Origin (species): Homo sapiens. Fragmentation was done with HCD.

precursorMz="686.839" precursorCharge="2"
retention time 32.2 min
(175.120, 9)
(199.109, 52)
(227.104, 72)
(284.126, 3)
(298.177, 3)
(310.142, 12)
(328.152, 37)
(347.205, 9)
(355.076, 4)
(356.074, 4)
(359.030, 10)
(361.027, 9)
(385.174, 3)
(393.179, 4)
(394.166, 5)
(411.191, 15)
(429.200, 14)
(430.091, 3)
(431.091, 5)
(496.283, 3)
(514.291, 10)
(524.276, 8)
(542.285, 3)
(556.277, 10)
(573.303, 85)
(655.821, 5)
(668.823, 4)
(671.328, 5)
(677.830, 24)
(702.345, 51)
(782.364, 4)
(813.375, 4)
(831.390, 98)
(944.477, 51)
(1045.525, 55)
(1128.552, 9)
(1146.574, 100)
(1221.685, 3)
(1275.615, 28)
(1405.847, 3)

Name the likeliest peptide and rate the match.
PETTLEEPETAR, very strong, 99%

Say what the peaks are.
y1 (175.120); y3 (347.205); y5 (573.303); y6 (702.345); y7 (831.390); y8 (944.477); y9 (1045.525); y10 (1146.574); y11 (1275.615); b2 (227.104); b3 (328.152); b4 (429.200); b5 (542.285); b6 (671.328); y5-NH3 (556.277); y7-H2O (813.375); y10-H2O (1128.552); b3-H2O (310.142); b4-H2O (411.191); b5-H2O (524.276); b7-H2O (782.364); a2 (199.109); a5 (514.291); parent-H2O(2+) (677.830)